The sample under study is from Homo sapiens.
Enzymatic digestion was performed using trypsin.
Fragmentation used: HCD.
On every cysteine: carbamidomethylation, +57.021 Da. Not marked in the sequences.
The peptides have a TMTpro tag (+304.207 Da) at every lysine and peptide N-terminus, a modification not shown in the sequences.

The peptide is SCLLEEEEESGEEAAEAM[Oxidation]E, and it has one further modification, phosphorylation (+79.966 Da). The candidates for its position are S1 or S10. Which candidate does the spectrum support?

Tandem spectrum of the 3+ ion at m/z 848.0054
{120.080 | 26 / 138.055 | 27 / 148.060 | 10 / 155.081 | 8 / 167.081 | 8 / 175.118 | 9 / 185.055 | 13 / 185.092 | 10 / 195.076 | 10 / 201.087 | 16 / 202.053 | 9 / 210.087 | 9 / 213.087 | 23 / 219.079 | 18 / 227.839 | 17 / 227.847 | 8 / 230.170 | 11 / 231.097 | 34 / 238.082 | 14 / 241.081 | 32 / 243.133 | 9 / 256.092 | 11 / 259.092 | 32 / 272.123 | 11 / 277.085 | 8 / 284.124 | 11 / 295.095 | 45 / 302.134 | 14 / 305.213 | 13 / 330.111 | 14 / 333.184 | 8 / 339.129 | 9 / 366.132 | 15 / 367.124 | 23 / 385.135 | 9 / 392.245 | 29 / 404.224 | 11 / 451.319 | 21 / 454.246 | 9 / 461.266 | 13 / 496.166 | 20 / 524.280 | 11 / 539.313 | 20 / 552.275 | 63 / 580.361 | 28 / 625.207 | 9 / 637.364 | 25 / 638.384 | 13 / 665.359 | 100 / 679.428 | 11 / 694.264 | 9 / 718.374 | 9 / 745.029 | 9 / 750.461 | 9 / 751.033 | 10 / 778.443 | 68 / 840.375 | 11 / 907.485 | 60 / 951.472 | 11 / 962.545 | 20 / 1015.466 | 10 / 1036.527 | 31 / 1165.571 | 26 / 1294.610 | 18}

The site is S10, and the peptide is written SCLLEEEEES[Phospho]GEEAAEAM[Oxidation]E. Evidence: b2 at 552.275, b3 at 665.359 and b4 at 778.443. Fits S10. Does not fit S1.

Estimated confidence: 0.99
Identified fragments:
y1 148.060
int. EA 201.087
int. AM[Oxidation] 219.079
y2-CH4SO 231.097
int. EE-H2O 241.081
int. LE 243.133
int. EE 259.092
int. EAA 272.123
y2-H2O 277.085
y2 295.095
y3-CH4SO 302.134
whole tag 305.213
y3 366.132
b1 392.245
a2 524.280
b2 552.275
a3 637.364
b3 665.359
b4 778.443
b5 907.485
b6 1036.527
b7 1165.571
b8 1294.610